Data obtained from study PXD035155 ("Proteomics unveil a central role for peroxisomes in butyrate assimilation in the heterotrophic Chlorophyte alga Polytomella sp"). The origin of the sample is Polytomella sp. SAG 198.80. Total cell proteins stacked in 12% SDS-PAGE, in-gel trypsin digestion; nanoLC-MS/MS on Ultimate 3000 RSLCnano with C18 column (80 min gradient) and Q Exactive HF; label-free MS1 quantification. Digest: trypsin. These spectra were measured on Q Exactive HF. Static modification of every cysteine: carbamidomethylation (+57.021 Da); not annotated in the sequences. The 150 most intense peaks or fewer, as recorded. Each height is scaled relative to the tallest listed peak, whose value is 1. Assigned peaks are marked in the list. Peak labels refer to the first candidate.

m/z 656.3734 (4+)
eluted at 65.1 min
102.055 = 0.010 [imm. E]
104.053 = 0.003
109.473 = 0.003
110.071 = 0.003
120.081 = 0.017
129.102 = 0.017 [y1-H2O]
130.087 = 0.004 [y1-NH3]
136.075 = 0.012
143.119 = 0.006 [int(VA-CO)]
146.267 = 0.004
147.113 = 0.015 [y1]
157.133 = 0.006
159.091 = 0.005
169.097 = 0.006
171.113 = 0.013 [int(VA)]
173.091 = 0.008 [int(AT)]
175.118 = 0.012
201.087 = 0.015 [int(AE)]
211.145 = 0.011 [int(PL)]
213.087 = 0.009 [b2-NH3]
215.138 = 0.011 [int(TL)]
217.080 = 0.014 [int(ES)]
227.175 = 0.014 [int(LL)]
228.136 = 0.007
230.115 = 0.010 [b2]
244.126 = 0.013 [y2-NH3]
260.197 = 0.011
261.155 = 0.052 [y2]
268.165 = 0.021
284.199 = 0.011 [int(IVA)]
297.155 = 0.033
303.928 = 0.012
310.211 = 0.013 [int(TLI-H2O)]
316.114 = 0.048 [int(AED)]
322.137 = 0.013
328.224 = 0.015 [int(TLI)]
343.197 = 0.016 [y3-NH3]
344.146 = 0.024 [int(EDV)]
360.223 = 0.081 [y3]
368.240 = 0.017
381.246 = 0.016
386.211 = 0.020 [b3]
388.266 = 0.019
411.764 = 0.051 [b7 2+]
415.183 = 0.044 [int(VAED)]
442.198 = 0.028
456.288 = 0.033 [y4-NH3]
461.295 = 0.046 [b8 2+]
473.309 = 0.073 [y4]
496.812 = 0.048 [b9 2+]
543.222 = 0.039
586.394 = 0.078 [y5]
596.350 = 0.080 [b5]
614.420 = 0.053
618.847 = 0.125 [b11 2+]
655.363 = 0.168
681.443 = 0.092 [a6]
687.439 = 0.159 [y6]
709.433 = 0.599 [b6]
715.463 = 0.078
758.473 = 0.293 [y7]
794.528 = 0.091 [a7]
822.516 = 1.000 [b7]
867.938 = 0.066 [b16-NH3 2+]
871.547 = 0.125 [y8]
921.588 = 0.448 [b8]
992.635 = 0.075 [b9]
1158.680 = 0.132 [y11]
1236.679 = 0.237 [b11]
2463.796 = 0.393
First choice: TQRPLLIVAEDVESEALATLIVNK
Estimated probability: 99%
Also possible: none in contention
Elemental formula: C116H200N30O38 | Theoretical neutral mass: 2621.4640 Da | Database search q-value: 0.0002 | Protein match: Uncharacterized protein (PPAR00522_LOCUS16354, A0A7S0V829) | Residues: 270-293 | Precursor neutral mass: 2621.464 Da | Order taken from the database: T1-Q2, P4-L5, E10-D11, V12-E13, S14-A16